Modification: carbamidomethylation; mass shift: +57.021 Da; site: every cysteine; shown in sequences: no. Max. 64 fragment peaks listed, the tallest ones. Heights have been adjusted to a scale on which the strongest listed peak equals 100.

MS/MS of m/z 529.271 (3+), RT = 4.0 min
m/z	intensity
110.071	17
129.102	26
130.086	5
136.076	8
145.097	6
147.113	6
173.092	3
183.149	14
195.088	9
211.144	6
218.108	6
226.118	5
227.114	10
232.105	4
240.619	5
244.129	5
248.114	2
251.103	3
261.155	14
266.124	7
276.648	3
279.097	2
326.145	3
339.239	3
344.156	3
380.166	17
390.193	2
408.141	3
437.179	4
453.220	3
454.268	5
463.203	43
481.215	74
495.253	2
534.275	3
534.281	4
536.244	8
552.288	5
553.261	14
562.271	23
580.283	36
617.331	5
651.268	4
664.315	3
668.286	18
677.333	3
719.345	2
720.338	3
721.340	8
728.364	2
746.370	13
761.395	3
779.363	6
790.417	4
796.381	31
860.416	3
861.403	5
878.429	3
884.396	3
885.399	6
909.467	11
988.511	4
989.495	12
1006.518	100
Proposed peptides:
  HGANTVPIKDYENK (near certain)
Bond coverage: 12 of 13 | Neutral mass: 1584.791 Da | Order not fixed by the main ion series: H1-G2
Interpreted peaks:
| m/z | ion |
|---|---|
| 110.071 | imm(H) |
| 129.102 | y1-H2O |
| 130.086 | y1-NH3 |
| 136.076 | imm(Y) |
| 147.113 | y1 |
| 183.149 | int PI-CO |
| 195.088 | b2 |
| 211.144 | int PI |
| 232.105 | b5-H2O^2 |
| 244.129 | y2-NH3 |
| 248.114 | b3-H2O |
| 251.103 | int DY-CO |
| 261.155 | y2 |
| 266.124 | b3 |
| 279.097 | int DY |
| 339.239 | int PIK |
| 344.156 | int GANT |
| 380.166 | b4 |
| 390.193 | y3 |
| 408.141 | int DYE |
| 453.220 | a5 |
| 463.203 | b5-H2O |
| 481.215 | b5 |
| 495.253 | y8-NH3^2 |
| 552.288 | a6 |
| 553.261 | y4 |
| 562.271 | b6-H2O |
| 580.283 | b6 |
| 617.331 | int PIKDY |
| 668.286 | y5 |
| 677.333 | b7 |
| 746.370 | int PIKDYE |
| 779.363 | y6-NH3 |
| 790.417 | b8 |
| 796.381 | y6 |
| 909.467 | y7 |
| 988.511 | y8-H2O |
| 989.495 | y8-NH3 |
| 1006.518 | y8 |

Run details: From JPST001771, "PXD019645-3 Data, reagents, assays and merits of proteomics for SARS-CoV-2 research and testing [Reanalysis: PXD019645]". Sample conditions: material: cells. Protease: trypsin. What were the spectra measured on? Orbitrap Fusion Lumos.